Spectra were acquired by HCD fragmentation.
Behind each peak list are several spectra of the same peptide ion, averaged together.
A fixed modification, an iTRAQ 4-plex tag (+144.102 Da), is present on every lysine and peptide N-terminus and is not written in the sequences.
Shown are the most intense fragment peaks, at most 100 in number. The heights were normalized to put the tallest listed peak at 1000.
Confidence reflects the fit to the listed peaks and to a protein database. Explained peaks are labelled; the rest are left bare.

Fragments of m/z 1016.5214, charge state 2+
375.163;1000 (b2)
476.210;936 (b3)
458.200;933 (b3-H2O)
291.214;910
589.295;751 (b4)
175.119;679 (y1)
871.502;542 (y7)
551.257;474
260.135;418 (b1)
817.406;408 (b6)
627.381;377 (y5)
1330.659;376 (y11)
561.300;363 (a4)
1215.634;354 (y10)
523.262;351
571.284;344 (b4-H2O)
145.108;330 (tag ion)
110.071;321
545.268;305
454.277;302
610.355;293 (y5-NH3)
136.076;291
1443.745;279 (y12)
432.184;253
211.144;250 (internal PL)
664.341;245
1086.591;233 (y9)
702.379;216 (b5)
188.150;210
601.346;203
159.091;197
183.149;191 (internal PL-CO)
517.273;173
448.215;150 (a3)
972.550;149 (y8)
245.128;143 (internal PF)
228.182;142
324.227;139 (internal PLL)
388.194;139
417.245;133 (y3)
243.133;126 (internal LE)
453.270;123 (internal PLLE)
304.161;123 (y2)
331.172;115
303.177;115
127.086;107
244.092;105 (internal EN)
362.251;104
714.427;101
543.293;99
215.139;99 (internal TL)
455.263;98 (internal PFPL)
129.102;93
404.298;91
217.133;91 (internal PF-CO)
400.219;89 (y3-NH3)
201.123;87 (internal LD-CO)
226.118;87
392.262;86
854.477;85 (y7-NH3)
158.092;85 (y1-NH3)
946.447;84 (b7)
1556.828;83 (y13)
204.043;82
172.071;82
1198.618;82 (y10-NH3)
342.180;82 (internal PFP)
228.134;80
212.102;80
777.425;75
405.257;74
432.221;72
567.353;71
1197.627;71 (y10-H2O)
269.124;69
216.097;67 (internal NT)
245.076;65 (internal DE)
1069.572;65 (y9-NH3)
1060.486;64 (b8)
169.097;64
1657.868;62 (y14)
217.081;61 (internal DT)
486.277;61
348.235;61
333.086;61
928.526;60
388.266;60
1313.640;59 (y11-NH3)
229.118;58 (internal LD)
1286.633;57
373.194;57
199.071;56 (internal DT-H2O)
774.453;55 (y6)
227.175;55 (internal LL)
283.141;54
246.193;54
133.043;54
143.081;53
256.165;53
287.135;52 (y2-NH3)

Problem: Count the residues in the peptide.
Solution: Residues: 16.

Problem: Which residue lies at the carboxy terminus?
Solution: That is arginine (R).

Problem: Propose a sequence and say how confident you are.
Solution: DDTLLDENTPFPLLER (secure)

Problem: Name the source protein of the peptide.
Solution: Putative iron transporter (PF3D7_0104100, Q8I299), residues 244 to 259.